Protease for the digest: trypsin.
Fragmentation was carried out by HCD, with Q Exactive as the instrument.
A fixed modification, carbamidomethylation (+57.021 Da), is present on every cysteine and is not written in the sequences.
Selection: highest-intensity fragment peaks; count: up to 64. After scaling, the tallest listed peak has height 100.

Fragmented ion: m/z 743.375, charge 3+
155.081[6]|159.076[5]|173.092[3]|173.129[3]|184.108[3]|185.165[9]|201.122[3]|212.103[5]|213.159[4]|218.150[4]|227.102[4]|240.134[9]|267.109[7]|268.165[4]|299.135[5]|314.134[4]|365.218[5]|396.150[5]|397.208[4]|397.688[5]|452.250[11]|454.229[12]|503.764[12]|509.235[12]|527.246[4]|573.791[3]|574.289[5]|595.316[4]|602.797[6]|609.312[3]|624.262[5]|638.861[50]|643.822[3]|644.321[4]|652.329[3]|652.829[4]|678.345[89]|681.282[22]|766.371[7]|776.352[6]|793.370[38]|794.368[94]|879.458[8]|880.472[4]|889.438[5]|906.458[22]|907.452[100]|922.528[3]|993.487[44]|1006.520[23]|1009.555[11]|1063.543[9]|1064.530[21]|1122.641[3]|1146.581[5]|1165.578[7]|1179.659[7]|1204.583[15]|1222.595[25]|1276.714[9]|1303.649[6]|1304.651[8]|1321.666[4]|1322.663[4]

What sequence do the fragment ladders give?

Precursor at m/z 743.375 and 3+, hence neutral mass 2227.103 Da.

For the y series, read from the C-terminus and start from water plus a proton (19.018):
y2 218.150: +199.132 = possibly A + K (order not shown)
y3 365.218: +147.068 = F
y4 452.250: +87.032 = S
y6 678.345: +226.095 = possibly E + P (order not shown)
y7 793.370: +115.025 = D
y8 906.458: +113.088 = L/I
y9 993.487: +87.029 = S
y10 1064.530: +71.043 = A
y11 1165.578: +101.048 = T
y12 1222.595: +57.017 = G
y13 1321.666: +99.071 = V
Step from the final y ion to the whole peptide (MH+): 906.44 = residues left unassigned

b series, N-terminal end first, starting from the mass of a proton (1.007):
b2 267.109: +266.102 = possibly E + H (order not shown)
b3 396.150: +129.041 = E
b4 509.235: +113.085 = L/I
b5 624.262: +115.027 = possibly D
b6 681.282: +57.020 = G
b7 794.368: +113.086 = L/I
b8 907.452: +113.084 = L/I
b9 1006.520: +99.068 = V
b10 1063.543: +57.023 = G
b ion 1322.663: +259.120 = possibly K + M (order not shown)

Sequence with mass gaps: {266.102}EL{115.027}GLLVGTASLD{226.095}SF{199.132}. Read L as L or I.

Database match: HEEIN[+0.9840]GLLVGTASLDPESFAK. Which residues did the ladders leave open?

Gap 266.102 -> HE (266.102)
Gap 115.027 -> N[+0.9840] (115.027)
Gap 226.095 -> PE (226.095)
Gap 199.132 -> AK (199.132)
Calculated mass 2227.101 Da; observed 2227.103 Da.

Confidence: 99%
Annotation: [(155.081, "int(TA-H2O)"), (159.076, "int(GT)"), (173.092, "int(TA)"), (185.165, "int(LV-CO)"), (201.122, "y(2)-NH3+"), (213.159, "int(LV)"), (218.150, "y(2)+"), (227.102, "int(PE)"), (267.109, "b(2)+"), (314.134, "int(PES)"), (365.218, "y(3)+"), (396.150, "b(3)+"), (397.688, "b(7)++"), (452.250, "y(4)+"), (454.229, "b(8)++"), (503.764, "b(9)++"), (509.235, "b(4)+"), (573.791, "b(11)-H2O++"), (574.289, "b(11)-NH3++"), (602.797, "y(12)-H2O++"), (609.312, "b(12)-H2O++"), (624.262, "b(5)+"), (652.329, "y(13)-H2O++"), (652.829, "b(13)-H2O++"), (678.345, "y(6)+"), (681.282, "b(6)+"), (766.371, "a(7)+"), (776.352, "b(7)-H2O+"), (793.370, "y(7)+"), (794.368, "b(7)+"), (879.458, "a(8)+"), (889.438, "b(8)-H2O+"), (906.458, "y(8)+"), (907.452, "b(8)+"), (993.487, "y(9)+"), (1006.520, "b(9)+"), (1063.543, "b(10)+"), (1064.530, "y(10)+"), (1146.581, "b(11)-H2O+"), (1165.578, "y(11)+"), (1204.583, "y(12)-H2O+"), (1222.595, "y(12)+"), (1303.649, "y(13)-H2O+"), (1304.651, "b(13)-H2O+"), (1321.666, "y(13)+"), (1322.663, "b(13)+")]